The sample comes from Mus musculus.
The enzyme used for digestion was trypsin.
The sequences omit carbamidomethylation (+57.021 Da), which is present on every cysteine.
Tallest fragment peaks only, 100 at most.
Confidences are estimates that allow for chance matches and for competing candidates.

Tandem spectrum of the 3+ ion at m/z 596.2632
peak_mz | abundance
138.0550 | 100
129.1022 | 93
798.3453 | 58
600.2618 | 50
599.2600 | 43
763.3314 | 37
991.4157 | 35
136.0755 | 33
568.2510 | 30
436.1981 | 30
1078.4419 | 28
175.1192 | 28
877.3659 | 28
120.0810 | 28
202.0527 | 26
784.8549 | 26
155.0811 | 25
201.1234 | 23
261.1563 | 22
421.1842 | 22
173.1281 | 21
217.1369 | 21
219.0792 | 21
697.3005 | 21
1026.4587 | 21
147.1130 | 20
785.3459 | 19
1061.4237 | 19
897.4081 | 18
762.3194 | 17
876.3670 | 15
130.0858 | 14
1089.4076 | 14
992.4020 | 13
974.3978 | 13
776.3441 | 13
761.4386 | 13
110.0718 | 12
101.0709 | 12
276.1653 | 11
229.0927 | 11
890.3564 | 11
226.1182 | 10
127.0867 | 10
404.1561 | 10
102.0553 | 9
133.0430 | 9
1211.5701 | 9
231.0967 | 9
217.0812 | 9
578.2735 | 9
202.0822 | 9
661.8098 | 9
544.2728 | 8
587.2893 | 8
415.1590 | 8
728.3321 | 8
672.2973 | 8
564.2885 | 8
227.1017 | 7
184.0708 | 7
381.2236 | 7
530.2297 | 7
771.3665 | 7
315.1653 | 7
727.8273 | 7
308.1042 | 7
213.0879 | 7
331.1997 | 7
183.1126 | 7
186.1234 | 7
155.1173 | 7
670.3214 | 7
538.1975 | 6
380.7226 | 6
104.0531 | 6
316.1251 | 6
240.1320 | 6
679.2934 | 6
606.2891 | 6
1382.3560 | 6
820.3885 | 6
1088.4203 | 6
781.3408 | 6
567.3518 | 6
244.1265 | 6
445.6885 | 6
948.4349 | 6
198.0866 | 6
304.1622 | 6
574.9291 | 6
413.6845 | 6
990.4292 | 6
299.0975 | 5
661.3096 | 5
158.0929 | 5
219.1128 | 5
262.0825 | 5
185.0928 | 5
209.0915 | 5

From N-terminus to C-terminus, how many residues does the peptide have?
Number of residues: 15.

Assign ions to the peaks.
y_1 147.1130
y_2 261.1563
y_3 421.1842
y_4 568.2510
y_5 697.3005
y_6 798.3453
y_7 897.4081
y_8 1026.4587
y_10 1211.5701
y_10^2+ 606.2891
y_11^2+ 670.3214
y_12^2+ 727.8273
y_13^2+ 784.8549
b_2 219.0792
b_8 890.3564
b_8^2+ 445.6885
y_1-18 129.1022
y_1-17 130.0858
y_2-17 244.1265
y_3-17 404.1561
y_5-18 679.2934
y_11-18^2+ 661.3096
y_11-17^2+ 661.8098
y_13-17^2+ 776.3441
b_2-64 155.0811
p-64^3+ 574.9291
GKE internal 315.1653
NDQG internal 415.1590
TEFC internal 538.1975
immonium Q 101.0709
immonium E 102.0553
immonium M 104.0531
immonium F 120.0810
immonium C(cam) 133.0430
y_12^2+ isotope 728.3321

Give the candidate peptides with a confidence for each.
AM(ox)NDQGKEVTEFCNK, probability 99%

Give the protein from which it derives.
Prostaglandin E synthase 2 (Ptges2, Q8BWM0), residues 193 to 207.